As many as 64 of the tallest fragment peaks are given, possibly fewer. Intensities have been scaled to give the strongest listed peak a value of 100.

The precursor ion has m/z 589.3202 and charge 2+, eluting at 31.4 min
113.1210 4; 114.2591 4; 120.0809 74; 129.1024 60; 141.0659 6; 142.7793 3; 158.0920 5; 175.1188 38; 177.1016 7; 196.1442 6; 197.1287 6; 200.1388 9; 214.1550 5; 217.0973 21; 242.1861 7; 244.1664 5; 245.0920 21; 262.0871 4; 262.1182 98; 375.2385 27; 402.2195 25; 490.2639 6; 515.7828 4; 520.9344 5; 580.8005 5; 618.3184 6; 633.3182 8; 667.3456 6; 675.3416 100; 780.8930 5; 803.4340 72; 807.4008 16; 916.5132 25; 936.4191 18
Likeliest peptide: FNIKGQDSIR - near certain
Modified residues: none | Theoretical neutral mass: 1176.6251 Da | Precursor error: +0.6 ppm | Matched intensity: 72% | Backbone bonds with an ion: 8 of 9 | Protein match: Dimethylglycine dehydrogenase, mitochondrial (DMGDH, Q9UI17) | Residues: 540-549 | Protein's organism: Homo sapiens
Annotation:
ion	m/z
y1 +R	175.1188
y3 +SI	375.2385
y4 +D	490.2639
y5 +Q	618.3184
y6 +G	675.3416
y7 +K	803.4340
y7 2+	402.2195
y8 +I	916.5132
y9 2+ +N	515.7828
b2 +FN	262.1182
y1-NH3	158.0920
b2-NH3	245.0920
parent-NH3 2+	580.8005
IK internal	242.1861
imm(F)	120.0809

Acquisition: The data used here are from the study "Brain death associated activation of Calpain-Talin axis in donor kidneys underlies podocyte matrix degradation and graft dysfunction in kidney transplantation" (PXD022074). Organism(s): Homo sapiens. Conditions of this sample: run type: fraction series; material: kidney cortex biopsy, pooled; fraction: gel slice 08. Cleavage enzyme: trypsin. Measured on Q Exactive HF.